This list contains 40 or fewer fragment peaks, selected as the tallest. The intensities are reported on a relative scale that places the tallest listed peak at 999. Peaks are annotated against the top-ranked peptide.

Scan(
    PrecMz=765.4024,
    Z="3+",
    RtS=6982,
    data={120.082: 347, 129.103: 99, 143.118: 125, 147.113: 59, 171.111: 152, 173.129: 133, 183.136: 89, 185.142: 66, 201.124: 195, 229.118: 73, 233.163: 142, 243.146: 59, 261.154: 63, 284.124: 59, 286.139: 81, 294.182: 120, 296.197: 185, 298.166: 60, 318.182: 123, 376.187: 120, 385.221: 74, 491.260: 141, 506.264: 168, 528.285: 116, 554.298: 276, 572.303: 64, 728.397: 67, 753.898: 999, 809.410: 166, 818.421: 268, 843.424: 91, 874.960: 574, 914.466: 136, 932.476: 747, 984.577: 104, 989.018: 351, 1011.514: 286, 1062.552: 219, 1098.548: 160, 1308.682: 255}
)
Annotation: 753.898: y13 2+; 932.476: y16 2+; 874.960: y15 2+; 989.018: y17 2+; 120.082: imm(F); 818.421: y14 2+; 1308.682: y11; 1062.552: y18 2+; 201.124: internal TV; 809.410: y14-H2O 2+; 171.111: b2; 491.260: y8 2+; 173.129: internal TV-CO; 143.118: a2; 318.182: b3; 376.187: internal FLD; 528.285: b5-H2O; 385.221: internal EVR; 229.118: internal LD
Proposed peptide: AVFLDLEPTVIDEVRTGTYR
Est. probability: 90%
Theoretical neutral mass: 2293.1954 Da
Error: -4.4 ppm
Explained intensity: 68%
Bonds covered: 8 of 19
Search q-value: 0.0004
Neutral mass: 2293.185 Da

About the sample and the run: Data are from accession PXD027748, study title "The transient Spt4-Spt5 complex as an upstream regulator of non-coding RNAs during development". The biological source of the sample is Paramecium tetraurelia. Sample details: material: whole-cell extract; time: beginning of sexual cycle (meiosis); medium: WGP medium, then starved; extract: anti-FLAG immunoprecipitate. The proteins had been digested by trypsin. The peptides were measured on Q Exactive.